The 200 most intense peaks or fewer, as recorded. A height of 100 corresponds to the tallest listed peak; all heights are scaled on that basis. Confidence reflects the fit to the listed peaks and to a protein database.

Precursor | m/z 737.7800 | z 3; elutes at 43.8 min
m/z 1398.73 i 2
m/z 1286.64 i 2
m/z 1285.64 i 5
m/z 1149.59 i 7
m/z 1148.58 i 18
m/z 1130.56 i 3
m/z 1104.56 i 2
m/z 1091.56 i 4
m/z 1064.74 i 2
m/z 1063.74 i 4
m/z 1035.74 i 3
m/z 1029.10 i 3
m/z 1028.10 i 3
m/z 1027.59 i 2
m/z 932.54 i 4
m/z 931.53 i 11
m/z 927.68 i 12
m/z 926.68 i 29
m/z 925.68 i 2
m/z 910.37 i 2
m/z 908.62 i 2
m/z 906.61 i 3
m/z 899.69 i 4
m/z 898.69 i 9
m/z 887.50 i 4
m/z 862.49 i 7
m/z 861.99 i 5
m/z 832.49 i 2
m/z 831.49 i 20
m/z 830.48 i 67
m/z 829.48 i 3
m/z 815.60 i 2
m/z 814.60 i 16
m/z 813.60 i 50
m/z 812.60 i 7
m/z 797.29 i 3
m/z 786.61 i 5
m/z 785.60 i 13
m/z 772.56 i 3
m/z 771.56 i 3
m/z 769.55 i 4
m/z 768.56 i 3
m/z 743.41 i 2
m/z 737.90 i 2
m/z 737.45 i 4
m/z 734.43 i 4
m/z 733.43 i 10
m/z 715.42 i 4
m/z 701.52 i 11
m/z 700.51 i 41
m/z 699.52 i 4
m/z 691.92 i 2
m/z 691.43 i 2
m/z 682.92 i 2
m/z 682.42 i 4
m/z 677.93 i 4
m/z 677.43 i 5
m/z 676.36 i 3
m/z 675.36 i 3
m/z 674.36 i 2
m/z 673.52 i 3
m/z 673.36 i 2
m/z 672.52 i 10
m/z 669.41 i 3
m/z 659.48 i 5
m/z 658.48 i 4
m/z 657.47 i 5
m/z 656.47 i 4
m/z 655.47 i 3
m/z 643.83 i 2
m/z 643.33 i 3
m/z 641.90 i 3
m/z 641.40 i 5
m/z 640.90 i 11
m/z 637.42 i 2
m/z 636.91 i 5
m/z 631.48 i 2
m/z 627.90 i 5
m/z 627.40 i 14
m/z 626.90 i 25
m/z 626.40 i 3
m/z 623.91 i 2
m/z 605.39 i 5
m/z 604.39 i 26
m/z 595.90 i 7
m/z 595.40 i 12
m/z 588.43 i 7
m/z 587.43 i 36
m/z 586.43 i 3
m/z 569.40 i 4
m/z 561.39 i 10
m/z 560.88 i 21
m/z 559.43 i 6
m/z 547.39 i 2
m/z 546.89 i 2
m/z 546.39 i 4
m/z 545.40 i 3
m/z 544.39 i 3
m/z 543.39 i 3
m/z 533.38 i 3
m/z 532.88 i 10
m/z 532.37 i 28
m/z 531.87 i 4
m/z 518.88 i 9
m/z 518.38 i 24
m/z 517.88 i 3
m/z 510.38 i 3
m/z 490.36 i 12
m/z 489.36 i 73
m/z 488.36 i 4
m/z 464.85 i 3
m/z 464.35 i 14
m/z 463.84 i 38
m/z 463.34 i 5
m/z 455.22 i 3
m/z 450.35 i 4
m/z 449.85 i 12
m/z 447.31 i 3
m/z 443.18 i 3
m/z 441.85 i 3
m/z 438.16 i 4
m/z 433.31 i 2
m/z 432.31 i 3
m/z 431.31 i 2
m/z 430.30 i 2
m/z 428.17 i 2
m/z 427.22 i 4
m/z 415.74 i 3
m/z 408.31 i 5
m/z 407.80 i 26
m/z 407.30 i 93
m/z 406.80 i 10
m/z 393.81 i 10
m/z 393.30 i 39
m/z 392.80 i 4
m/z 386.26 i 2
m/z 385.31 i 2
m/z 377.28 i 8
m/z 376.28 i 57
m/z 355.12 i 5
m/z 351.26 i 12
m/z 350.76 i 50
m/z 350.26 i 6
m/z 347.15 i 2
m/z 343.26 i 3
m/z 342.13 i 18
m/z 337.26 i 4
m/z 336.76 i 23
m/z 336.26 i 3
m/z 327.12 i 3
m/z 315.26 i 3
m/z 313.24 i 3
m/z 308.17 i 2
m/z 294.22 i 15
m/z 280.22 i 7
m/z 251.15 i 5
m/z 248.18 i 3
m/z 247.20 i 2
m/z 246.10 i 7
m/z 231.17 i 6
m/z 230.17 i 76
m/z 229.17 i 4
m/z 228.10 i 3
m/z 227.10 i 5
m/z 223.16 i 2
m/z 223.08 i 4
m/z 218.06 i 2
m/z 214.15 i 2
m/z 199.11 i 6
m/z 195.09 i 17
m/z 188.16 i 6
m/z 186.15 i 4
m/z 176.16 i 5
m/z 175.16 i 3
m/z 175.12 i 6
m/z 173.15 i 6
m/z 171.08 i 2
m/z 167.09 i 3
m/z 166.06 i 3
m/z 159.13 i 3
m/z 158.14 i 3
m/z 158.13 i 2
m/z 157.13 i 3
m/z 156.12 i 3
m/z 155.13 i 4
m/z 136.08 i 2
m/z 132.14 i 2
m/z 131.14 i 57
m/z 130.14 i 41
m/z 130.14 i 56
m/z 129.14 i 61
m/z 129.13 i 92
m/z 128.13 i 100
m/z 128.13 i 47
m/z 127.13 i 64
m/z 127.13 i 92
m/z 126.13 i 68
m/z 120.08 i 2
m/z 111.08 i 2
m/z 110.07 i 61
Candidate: (tmt)-K(tmt)LIIHGC(cam)TPEDIK(tmt)
Confidence in the match: secure, 99%
Not ruled out: none found
Mods: a TMT 6/10/11-plex tag on the N-terminus, a TMT 6/10/11-plex tag on K1, carbamidomethylation on C7 and a TMT 6/10/11-plex tag on K13; Error: +5.3 ppm; Bonds covered: 12 of 12; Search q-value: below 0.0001; Taxon: Mus musculus; Precursor neutral mass: 2210.318 Da
Peak identities: 110.07 = imm. H, 111.08 = imm. H 13C, 126.13 = reporter ion, 127.13 = reporter ion, 127.13 = reporter ion, 128.13 = reporter ion, 128.13 = reporter ion, 129.13 = reporter ion, 129.14 = reporter ion, 130.14 = reporter ion, 130.14 = reporter ion, 131.14 = reporter ion, 132.14 = reporter ion 13C, 167.09 = internal HG-CO, 195.09 = internal HG, 199.11 = internal TP, 218.06 = internal GC(cam), 223.16 = internal IH-CO, 227.10 = internal PE, 230.17 = cleaved tag, 231.17 = cleaved tag 13C, 251.15 = internal IH, 294.22 = b_1^2, 308.17 = internal IHG, 342.13 = internal PED, 350.76 = b_2^2, 351.26 = b_2^2 13C, 355.12 = internal HGC(cam), 376.28 = y_1, 377.28 = y_1 13C, 407.30 = b_3^2, 407.80 = b_3^2 13C, 408.31 = b_3^2 13C2, 415.74 = y_5^2, 443.18 = internal TPED, 455.22 = internal PEDI, 463.84 = b_4^2, 464.35 = b_4^2 13C, 464.85 = b_4^2 13C2, 489.36 = y_2, 490.36 = y_2 13C, 532.37 = b_5^2, 532.88 = b_5^2 13C, 533.38 = b_5^2 13C2, 559.43 = a_1, 560.88 = b_6^2, 561.39 = b_6^2 13C, 587.43 = b_1, 588.43 = b_1 13C, 604.39 = y_3, 605.39 = y_3 13C, 640.90 = b_7^2, 641.40 = b_7^2 13C, 641.90 = b_7^2 13C2, 643.33 = y_9^2, 643.83 = y_9^2 13C, 672.52 = a_2, 673.52 = a_2 13C, 682.42 = b_8-H2O^2, 682.92 = b_8-H2O^2 13C, 691.43 = b_8^2, 691.92 = b_8^2 13C, 700.51 = b_2, 701.52 = b_2 13C, 715.42 = y_4-H2O, 733.43 = y_4, 734.43 = y_4 13C, 785.60 = a_3, 786.61 = a_3 13C, 813.60 = b_3, 814.60 = b_3 13C, 815.60 = b_3 13C2, 830.48 = y_5, 831.49 = y_5 13C, 832.49 = y_5 13C2, 861.99 = b_11^2, 862.49 = b_11^2 13C, 898.69 = a_4, 899.69 = a_4 13C, 926.68 = b_4, 927.68 = b_4 13C, 931.53 = y_6, 932.54 = y_6 13C, 1035.74 = a_5, 1063.74 = b_5, 1064.74 = b_5 13C, 1091.56 = y_7, 1148.58 = y_8, 1149.59 = y_8 13C, 1285.64 = y_9, 1286.64 = y_9 13C, 1398.73 = y_10

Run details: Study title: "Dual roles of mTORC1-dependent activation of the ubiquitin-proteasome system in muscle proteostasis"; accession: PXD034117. The sample is from Mus musculus. Sample details: material: skeletal muscle. The proteins underwent trypsin digestion. Instrument used: Q Exactive HF.